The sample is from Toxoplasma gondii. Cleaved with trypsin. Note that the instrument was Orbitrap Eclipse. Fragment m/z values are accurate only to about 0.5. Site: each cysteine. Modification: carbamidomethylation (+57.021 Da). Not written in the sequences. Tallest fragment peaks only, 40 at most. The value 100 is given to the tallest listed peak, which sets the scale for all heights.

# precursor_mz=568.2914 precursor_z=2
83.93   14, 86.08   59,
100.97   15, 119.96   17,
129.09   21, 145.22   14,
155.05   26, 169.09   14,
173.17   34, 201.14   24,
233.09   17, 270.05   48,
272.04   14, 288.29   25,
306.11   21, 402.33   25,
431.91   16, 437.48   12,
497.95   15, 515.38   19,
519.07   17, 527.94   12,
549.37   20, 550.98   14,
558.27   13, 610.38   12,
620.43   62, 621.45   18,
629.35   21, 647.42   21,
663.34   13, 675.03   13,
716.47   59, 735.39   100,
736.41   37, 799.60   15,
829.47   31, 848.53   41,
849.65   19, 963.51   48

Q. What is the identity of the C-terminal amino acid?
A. R, arginine.

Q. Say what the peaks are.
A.
mz,ion
86.08,imm L/I
145.22,a2
155.05,b2-18
173.17,b2
288.29,b3
402.33,y3
549.37,y4
620.43,y5
621.45,y5 iso1
716.47,b7-18
735.39,y6
736.41,y6 iso1
848.53,y7
849.65,y7 iso1
963.51,y8

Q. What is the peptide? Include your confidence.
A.
1. ATDIDAFVQR | 99%

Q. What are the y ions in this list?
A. y3, y4, y5, y6, y7 and y8.